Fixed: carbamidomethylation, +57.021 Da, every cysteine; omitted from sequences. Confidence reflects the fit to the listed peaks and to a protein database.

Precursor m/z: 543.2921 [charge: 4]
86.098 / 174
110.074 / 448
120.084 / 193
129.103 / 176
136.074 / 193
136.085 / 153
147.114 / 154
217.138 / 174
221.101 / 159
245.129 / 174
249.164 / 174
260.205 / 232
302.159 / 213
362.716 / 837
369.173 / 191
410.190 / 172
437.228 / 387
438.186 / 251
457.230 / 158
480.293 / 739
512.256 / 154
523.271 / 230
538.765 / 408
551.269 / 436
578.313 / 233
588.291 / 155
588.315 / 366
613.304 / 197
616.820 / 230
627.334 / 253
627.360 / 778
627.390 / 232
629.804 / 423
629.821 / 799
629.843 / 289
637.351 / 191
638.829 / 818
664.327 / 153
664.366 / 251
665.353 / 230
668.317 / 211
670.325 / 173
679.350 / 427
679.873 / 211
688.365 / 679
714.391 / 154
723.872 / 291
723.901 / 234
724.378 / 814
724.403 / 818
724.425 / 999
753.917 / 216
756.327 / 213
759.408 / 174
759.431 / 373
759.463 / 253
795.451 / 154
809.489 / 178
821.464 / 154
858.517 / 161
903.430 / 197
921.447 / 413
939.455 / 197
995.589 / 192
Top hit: DGQHLISSTHVTVAPFGYLK, probability 0.90
Chemical formula: C99H152N26O29 | Calculated monoisotopic mass: 2169.1219 Da | Order taken from the database: D1-L5, S7-T9, G17-L19
Interpreted peaks: 86.098 L/I immonium; 110.074 H immonium; 120.084 F immonium; 129.103 y1-H2O; 136.074 Y immonium; 147.114 y1; 480.293 y4; 538.765 b10(2+); 551.269 b5; 588.291 b11(2+); 627.360 y5; 629.804 b12-H2O(2+); 638.829 b12(2+); 679.350 b13-H2O(2+); 688.365 b13(2+); 723.872 b14(2+); 724.403 y6; 753.917 y14(2+); 795.451 y7; 921.447 b9-H2O; 939.455 b9

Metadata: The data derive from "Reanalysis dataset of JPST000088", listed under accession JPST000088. The biological source of the sample is Homo sapiens. The digesting enzyme was trypsin. Instrument = TripleTOF 5600.